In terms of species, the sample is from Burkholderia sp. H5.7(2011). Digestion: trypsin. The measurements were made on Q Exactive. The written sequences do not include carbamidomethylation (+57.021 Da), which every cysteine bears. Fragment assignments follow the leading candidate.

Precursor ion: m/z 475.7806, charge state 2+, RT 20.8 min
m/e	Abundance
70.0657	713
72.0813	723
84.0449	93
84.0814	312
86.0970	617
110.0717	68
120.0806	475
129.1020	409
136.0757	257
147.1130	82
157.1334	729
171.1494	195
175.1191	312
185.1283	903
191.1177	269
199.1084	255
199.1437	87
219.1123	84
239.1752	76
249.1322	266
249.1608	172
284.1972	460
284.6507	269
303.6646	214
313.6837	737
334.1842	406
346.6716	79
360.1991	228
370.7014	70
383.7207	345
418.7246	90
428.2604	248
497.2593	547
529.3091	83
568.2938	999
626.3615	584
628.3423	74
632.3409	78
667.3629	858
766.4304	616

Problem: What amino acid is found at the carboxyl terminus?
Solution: Arginine, symbol R.

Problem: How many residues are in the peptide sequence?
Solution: The peptide is 9 residues long.

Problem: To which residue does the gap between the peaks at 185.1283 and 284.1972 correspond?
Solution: The spacing comes out at 99.0689. That corresponds to valine (V), residue mass 99.0684.

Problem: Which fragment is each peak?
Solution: {"175.1191": "y1", "360.1991": "y3", "497.2593": "y4", "249.1322": "y4^2", "568.2938": "y5", "284.6507": "y5^2", "667.3629": "y6", "334.1842": "y6^2", "766.4304": "y7", "383.7207": "y7^2", "185.1283": "b2", "284.1972": "b3", "157.1334": "a2", "171.1494": "internal VV-CO", "199.1437": "internal VV", "72.0813": "immonium V", "86.0970": "immonium L/I", "110.0717": "immonium H"}

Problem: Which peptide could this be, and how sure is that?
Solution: ALVVAHANR (high, 99%)

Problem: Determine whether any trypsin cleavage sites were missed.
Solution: Zero missed sites.

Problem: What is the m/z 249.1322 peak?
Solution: At m/z 249.1322: y4^2, corresponding to the last 4 residues (HANR), charge 2+.

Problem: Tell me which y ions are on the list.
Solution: y1, y3, y4, y5, y6 and y7.

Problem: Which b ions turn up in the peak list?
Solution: b2 and b3.